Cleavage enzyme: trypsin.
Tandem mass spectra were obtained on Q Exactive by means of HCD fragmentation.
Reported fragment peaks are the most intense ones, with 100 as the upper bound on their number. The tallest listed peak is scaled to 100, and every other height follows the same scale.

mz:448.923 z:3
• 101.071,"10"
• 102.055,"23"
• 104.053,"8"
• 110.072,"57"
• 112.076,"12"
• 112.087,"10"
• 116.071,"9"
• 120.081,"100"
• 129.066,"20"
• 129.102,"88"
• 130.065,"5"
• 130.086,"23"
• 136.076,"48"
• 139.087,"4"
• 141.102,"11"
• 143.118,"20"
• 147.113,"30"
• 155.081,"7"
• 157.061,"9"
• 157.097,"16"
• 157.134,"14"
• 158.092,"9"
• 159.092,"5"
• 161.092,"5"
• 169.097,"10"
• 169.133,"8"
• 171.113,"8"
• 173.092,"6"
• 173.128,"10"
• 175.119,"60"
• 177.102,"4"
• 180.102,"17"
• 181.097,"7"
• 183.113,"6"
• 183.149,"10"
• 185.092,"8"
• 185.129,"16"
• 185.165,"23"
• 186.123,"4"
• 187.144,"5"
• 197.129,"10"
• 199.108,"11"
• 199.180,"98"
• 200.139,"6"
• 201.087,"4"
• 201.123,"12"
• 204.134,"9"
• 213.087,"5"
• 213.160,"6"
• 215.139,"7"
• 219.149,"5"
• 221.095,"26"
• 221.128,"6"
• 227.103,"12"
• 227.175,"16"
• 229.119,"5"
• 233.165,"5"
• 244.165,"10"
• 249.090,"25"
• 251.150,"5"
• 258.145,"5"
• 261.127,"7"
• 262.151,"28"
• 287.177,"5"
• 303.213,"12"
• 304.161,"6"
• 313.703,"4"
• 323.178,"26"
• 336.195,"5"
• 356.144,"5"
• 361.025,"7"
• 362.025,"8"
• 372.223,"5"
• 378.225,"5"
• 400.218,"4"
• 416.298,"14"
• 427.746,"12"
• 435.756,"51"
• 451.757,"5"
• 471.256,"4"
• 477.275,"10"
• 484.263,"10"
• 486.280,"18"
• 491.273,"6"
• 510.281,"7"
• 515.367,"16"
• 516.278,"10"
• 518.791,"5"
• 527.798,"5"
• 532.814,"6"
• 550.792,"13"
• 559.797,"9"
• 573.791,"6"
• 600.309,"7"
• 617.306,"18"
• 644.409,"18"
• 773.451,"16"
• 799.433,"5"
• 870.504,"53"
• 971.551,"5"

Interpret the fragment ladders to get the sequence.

Neutral precursor mass: 1343.747 Da, from m/z 448.923 at charge 3+.

Take water plus a proton (19.018) as the start and read the y series from the C-terminus:
y1 175.119: +156.101 = R
y2 303.213: +128.094 = K
y3 416.298: +113.085 = L/I
y4 515.367: +99.069 = V
y5 644.409: +129.042 = E
y6 773.451: +129.042 = E
y7 870.504: +97.053 = P
y8 971.551: +101.047 = T
Taking the last y ion from MH+ leaves 373.20 = an unassigned stretch

The steps fix (373.20 Da)TPEEVLKR, where a mass stands for residues that they leave open. Leu and Ile weigh the same, so both are written L.

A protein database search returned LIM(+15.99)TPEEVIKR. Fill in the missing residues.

- LIM(+15.99): calculated 373.204, observed 373.20
The whole peptide comes to 1343.748 Da, against 1343.747 measured.

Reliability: near certain
Fragment annotation: Imm-E at 102.055 | Imm-M at 104.053 | Imm-R-NH3 at 112.087 | y(1)-NH3 at 158.092 | y(1) at 175.119 | a(2) at 199.180 | y(3)-NH3++ at 200.139 | b(2) at 227.175 | y(2) at 303.213 | y(5)-H2O++ at 313.703 | internal PEE at 356.144 | y(6)-H2O++ at 378.225 | y(3) at 416.298 | y(7)++ at 435.756 | y(8)-H2O++ at 477.275 | y(8)++ at 486.280 | y(4) at 515.367 | y(9)-CH4SO++ at 527.798 | y(9)-H2O++ at 550.792 | y(9)++ at 559.797 | y(5) at 644.409 | y(6) at 773.451 | y(7) at 870.504 | y(8) at 971.551